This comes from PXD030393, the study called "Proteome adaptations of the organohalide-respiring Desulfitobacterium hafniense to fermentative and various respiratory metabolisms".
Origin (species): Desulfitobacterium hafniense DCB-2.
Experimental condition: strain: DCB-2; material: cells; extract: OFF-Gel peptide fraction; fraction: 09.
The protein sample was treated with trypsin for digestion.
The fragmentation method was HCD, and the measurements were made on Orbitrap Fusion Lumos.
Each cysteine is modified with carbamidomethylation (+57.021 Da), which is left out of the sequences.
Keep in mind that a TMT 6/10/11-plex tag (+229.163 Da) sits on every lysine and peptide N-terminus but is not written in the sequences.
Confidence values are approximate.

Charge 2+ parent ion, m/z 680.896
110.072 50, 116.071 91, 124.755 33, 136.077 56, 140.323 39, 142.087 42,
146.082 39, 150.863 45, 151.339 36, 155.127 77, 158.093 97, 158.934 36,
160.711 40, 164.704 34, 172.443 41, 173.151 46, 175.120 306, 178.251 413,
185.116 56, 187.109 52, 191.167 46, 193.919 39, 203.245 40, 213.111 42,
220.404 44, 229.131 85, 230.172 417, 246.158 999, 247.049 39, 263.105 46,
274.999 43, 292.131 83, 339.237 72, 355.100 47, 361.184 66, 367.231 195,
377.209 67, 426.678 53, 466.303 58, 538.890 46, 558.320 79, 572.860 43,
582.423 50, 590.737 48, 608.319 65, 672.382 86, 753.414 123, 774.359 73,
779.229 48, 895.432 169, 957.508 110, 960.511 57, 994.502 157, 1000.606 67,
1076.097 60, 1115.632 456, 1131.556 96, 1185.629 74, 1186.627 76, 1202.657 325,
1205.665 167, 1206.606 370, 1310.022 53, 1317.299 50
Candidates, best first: {"KHFEDAR": "favoured, 75%"}
Observed mass: 1359.777 Da
Identified fragments:
110.07  imm. H
158.09  y1-17
175.12  y1
229.13  y2-17
230.17  whole tag
246.16  y2
361.18  y3
558.32  b5(2+)
672.38  p-17(2+)
774.36  y6
1000.61  b4
1115.63  b5